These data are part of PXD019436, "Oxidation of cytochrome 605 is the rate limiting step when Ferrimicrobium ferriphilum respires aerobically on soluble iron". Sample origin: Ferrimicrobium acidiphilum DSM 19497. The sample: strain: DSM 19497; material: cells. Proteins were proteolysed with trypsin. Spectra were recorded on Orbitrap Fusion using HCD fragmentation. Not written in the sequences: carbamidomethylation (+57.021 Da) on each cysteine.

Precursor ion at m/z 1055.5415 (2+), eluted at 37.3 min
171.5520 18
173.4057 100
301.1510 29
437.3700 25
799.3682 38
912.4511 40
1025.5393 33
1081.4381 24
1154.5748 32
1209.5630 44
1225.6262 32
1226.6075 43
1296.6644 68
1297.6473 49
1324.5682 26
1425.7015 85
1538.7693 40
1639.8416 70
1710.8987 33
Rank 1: SVNVATLEAAELLASDDHVR
Assignment confidence: confident, 99%
Elemental formula: C89H148N26O33
Source protein: UDP-N-acetylglucosamine--N-acetylmuramyl-(Pentapeptide) pyrophosphoryl-undecaprenol N-acetylglucosamine transferase (murG, A0A0D8FUK8)
Neutral mass: 2109.068 Da
Fragment assignments: 301.1510: b3; 799.3682: y7; 912.4511: y8; 1025.5393: y9; 1154.5748: y10; 1225.6262: y11; 1296.6644: y12; 1425.7015: y13; 1538.7693: y14; 1639.8416: y15; 1710.8987: y16